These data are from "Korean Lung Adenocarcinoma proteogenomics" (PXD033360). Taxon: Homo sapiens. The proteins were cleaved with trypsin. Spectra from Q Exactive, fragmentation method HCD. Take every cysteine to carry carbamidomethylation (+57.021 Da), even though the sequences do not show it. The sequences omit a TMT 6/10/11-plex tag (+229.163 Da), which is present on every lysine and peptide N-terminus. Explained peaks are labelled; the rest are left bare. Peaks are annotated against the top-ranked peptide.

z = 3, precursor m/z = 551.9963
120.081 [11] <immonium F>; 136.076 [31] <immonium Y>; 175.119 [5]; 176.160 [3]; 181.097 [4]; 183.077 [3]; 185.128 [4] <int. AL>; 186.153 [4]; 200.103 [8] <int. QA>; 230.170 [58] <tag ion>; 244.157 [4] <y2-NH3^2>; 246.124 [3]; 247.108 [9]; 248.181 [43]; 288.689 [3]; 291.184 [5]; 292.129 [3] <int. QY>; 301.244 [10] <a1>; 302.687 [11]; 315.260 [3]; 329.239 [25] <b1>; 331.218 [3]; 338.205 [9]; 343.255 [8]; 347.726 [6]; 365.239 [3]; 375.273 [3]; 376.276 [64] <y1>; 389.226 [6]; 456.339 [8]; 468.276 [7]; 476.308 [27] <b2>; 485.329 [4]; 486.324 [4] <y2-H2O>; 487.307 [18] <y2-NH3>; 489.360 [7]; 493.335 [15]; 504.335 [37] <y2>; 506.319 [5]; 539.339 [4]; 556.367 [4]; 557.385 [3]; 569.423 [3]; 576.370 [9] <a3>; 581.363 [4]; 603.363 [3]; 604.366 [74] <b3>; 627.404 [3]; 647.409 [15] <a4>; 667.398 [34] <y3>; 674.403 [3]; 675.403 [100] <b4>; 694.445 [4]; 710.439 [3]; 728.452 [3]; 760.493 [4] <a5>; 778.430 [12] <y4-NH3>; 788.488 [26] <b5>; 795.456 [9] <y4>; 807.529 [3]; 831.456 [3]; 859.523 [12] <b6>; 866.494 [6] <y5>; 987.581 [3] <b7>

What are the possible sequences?
VFQALAQYQK
Assignment confidence: 99%
Also possible: none close

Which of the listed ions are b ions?
b1, b2, b3, b4, b5, b6 and b7.

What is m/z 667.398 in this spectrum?
m/z 667.398 is identified as y3, representing the last 3 residues (YQK), charge 1+.

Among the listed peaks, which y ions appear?
y1, y2, y3, y4 and y5.